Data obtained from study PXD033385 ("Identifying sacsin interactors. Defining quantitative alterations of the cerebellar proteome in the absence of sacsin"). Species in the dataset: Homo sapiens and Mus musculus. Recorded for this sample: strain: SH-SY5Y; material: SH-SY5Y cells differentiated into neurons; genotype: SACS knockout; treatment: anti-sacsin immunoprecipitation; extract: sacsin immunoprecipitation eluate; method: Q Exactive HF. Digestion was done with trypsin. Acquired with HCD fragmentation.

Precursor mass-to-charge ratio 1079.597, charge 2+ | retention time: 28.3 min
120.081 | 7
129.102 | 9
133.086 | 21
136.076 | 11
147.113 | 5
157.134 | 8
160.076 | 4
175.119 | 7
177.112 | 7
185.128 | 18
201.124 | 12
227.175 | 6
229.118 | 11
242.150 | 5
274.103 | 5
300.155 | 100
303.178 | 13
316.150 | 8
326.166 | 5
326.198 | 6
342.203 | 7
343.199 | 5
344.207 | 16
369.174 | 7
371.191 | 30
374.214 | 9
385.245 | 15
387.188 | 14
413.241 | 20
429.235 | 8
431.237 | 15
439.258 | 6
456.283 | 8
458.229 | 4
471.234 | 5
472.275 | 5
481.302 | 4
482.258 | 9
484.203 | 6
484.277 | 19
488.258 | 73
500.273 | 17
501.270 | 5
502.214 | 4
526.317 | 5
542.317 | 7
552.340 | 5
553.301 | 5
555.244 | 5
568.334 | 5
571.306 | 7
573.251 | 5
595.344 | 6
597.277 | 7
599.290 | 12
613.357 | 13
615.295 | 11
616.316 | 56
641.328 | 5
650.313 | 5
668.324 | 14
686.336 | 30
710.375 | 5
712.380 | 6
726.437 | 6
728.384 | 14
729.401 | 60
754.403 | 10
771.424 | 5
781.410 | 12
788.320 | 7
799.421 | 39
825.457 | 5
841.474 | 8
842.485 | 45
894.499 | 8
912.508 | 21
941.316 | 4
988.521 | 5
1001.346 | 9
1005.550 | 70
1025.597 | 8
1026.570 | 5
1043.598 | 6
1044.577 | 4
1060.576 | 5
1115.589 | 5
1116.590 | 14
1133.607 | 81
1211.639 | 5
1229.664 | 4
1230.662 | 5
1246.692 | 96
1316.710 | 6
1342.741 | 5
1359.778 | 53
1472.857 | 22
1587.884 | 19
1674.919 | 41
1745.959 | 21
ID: LADLASDLLLQYLLQGGARQ
Confidence: 99%
Modifications: none | Molecular formula: C96H160N26O30 | Intensity explained: 78% | Cleavages seen: 17 of 19 | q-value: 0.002 | Measured neutral mass: 2157.179 Da | Peptide ends: one end was not made by the enzyme | Residues whose order the peaks leave open: L1-A2, R19-Q20
Peak identities:
136.076  Y immonium
157.134  a2
185.128  b2
201.124  int DL-CO
227.175  int LL
229.118  int DL
242.150  int LQ
274.103  int ASD
300.155  b3
303.178  y2
316.150  int SDL
342.203  int DLL
371.191  int ADLA
374.214  y3
385.245  a4
387.188  int DLAS
413.241  b4
429.235  int SDLL
431.237  y4
456.283  a5
471.234  y5-NH3
484.277  b5
488.258  y5
553.301  b6-H2O
571.306  b6
599.290  y6-NH3
616.316  y6
668.324  b7-H2O
686.336  b7
712.380  y7-NH3
729.401  y7
771.424  a8
781.410  b8-H2O
799.421  b8
825.457  y8-NH3
842.485  y8
894.499  b9-H2O
912.508  b9
988.521  y9-NH3
1005.550  y9
1025.597  b10
1116.590  y10-NH3
1133.607  y10
1229.664  y11-NH3
1230.662  y11-NH3 isotope
1246.692  y11
1316.710  b12
1342.741  y12-NH3
1359.778  y12
1472.857  y13
1587.884  y14
1674.919  y15
1745.959  y16